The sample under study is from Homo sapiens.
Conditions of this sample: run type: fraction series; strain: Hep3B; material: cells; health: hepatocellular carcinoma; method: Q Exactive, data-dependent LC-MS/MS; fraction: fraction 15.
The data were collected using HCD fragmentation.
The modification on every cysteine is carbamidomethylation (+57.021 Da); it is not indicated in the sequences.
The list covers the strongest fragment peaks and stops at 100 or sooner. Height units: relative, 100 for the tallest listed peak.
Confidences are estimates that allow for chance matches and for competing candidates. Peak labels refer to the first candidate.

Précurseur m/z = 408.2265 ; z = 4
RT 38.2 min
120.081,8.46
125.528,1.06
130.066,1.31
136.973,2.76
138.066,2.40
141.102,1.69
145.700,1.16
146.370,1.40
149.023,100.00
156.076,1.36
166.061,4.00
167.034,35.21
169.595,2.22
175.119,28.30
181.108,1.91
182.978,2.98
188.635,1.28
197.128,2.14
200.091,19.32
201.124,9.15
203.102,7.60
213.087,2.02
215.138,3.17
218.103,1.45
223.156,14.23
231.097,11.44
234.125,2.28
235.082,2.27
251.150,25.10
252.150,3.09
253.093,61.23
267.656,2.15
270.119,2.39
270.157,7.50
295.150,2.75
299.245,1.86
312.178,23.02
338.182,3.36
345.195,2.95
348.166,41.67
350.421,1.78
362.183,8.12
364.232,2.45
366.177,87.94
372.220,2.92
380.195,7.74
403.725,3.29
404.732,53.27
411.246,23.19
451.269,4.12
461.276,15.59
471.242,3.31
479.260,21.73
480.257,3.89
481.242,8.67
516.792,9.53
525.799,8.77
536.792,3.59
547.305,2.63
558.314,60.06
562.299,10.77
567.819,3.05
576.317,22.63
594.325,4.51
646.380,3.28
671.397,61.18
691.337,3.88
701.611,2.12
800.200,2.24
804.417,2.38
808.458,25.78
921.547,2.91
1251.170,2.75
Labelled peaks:
b3	366.177
b2	253.093
y5	671.397
y4	558.314
y6^2+	404.732
b3-H2O	348.166
y1	175.119
y6	808.458
IH internal	251.150
y3	411.246
y2	312.178
y9^2+	576.317
b4	479.260
y7^2+	461.276
IH-CO internal	223.156
TE internal	231.097
b5-H2O	562.299
y8-H2O^2+	516.792
y8^2+	525.799
TEIH internal	481.242
F immonium	120.081
EIH-H2O internal	362.183
EIH internal	380.195
TE-CO internal	203.102
y6^3+	270.157
a4	451.269
b6-H2O	691.337
b9^2+	536.792
a3	338.182
b8-H2O^2+	471.242
prec-H2O^4+	403.725
LT internal	215.138
y7	921.547
y2-NH3	295.150
IHL internal	364.232
b7-H2O	804.417
b2-H2O	235.082
LT-H2O internal	197.128
TE-H2O internal	213.087
Candidate peptides:
  HDILTEIHLFVHR | 99%
Modified residues: none | Chemical formula: C75H116N22O19 | Mass error: -1.1 ppm | Explained intensity: 75% | Bond coverage: 11 of 12 | Organism: Homo sapiens | Order not shown by the fragments: H1-D2